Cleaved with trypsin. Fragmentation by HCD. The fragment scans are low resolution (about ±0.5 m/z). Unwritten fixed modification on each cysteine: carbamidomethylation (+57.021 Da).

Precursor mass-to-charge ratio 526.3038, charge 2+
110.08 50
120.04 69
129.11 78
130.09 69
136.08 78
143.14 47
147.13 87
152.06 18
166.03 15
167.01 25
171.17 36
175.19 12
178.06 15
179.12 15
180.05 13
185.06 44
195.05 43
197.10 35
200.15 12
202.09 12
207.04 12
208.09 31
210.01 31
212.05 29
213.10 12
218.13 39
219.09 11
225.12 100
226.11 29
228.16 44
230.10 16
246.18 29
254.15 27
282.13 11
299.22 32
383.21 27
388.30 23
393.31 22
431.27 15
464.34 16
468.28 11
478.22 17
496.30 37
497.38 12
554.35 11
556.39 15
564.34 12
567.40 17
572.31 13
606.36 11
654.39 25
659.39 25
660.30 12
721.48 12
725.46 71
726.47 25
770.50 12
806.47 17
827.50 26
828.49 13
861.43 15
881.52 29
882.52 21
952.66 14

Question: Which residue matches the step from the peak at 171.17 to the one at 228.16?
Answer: The gap equals 56.99 and corresponds to glycine (G), which has a residue mass of 57.02.

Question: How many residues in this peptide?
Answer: Length: 11 residues.

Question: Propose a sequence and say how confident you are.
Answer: VAGVASALAHR (confidence 99%)

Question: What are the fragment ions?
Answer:
725.46 → y7
110.08 → immonium H
143.14 → a2
228.16 → b3
496.30 → y4
171.17 → b2
299.22 → a4
881.52 → y9
383.21 → y3
726.47 → y7+i
654.39 → y6
478.22 → y4-H2O
567.40 → y5
806.47 → y8-H2O
556.39 → b7
952.66 → y10
175.19 → y1
497.38 → y4+i
200.15 → a3